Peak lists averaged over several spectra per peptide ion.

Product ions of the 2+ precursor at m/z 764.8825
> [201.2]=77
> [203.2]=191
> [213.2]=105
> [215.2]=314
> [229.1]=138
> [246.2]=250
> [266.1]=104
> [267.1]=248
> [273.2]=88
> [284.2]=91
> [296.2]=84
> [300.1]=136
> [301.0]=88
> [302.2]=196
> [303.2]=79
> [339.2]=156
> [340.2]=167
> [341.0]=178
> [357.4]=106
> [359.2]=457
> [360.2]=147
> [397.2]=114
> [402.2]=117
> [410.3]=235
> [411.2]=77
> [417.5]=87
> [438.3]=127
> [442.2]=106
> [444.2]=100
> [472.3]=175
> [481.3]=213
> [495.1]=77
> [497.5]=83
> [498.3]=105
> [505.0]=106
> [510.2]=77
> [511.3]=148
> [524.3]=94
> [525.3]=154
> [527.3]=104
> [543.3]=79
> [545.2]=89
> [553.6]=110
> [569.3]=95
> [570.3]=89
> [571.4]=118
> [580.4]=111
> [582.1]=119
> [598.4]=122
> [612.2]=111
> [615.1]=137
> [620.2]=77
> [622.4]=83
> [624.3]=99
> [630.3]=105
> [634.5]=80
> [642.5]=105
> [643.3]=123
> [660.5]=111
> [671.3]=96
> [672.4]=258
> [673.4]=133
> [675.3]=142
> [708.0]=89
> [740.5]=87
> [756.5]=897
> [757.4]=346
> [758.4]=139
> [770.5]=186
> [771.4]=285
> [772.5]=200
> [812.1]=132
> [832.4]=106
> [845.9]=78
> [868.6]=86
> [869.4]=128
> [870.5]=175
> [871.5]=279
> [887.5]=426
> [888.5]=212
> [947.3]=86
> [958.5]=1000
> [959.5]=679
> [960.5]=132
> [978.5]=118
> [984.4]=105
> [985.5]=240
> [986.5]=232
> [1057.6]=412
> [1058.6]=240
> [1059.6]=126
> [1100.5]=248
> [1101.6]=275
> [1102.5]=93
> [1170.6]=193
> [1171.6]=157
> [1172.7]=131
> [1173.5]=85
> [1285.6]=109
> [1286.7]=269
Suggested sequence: GDWLVAMPQGLDAR (99%)
Mods: none
Protein match: Probable acrylyl-CoA reductase AcuI (acuI, P26646)
Taxon: Escherichia coli
Assigned peaks:
y2	246.2
y8	887.5
y9	958.5
y10	1057.6
y11	1170.6
b3	359.2
b4	472.3
b5	571.4
b8	870.5
y2-NH3	229.1
y8-H2O	869.4
b3-H2O	341.0
b6-H2O	624.3
a5	543.3
a4 or y8²⁺	444.2
b3 isotope	360.2
y8 isotope	888.5
y9 isotope	959.5
y10 isotope	1058.6
y11 isotope	1171.6

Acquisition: The sample material stems from Escherichia coli. Spectra were acquired by HCD fragmentation. Expect fragment mass errors of up to 0.5 m/z.